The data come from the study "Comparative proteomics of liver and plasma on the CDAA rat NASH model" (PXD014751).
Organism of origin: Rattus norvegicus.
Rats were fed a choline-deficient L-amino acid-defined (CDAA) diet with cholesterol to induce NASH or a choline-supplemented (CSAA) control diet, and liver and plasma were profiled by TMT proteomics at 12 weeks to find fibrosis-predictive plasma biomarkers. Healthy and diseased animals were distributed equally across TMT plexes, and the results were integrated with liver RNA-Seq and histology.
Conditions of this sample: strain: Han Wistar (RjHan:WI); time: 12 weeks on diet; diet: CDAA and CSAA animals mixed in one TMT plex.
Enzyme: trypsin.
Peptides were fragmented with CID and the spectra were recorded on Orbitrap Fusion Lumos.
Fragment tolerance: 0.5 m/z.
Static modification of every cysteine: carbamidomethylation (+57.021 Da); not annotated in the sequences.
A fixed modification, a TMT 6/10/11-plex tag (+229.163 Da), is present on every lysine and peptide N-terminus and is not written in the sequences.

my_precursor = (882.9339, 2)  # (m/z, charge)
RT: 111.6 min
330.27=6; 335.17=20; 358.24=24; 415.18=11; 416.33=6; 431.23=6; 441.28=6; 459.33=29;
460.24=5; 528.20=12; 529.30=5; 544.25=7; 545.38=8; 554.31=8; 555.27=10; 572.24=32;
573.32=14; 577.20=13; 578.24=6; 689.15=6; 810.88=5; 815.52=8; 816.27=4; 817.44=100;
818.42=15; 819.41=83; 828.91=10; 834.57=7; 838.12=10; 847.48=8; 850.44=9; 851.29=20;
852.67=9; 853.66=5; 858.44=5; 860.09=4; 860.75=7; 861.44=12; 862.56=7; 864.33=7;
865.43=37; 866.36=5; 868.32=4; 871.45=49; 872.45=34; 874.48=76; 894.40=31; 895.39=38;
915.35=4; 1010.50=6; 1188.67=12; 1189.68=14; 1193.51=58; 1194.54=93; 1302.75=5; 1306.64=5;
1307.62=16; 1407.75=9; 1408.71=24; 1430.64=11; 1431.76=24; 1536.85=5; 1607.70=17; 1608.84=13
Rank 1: QTLPSDTSELECR
Estimated confidence: almost certain, 99%
Modifications: only the fixed ones
Share of listed intensity explained: 34%
What each peak is:
- 335.17: y2
- 577.20: y4
- 894.40: y7
- 1193.51: y10
- 1306.64: y11
- 1407.75: y12
- 358.24: b1
- 459.33: b2
- 572.24: b3
- 871.45: b6
- 1188.67: b9
- 1430.64: b11
- 441.28: b2-18
- 554.31: b3-18
- 555.27: b3-17
- 330.27: a1
- 431.23: a2
- 544.25: a3
- 460.24: b2+i
- 573.32: b3+i
- 578.24: y4+i
- 872.45: b6+i